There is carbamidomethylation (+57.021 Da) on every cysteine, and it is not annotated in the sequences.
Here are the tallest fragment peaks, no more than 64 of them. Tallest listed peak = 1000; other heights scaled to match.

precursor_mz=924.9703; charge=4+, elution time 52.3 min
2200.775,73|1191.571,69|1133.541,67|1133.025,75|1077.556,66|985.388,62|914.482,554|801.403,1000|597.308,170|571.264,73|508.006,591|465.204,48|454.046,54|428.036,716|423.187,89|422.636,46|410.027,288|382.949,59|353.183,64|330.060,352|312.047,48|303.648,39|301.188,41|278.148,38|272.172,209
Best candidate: QLESMQGPSVTVNHQKVIQLSSNNYLGFTSHPR
Estimated confidence: tentative, 60%
Peaks accounted for:
801.403: y7
914.482: y8
272.172: y2
597.308: y5
571.264: b5-18
1191.571: y10
1077.556: y9
353.183: b3-18

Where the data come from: The proteins were cleaved with trypsin.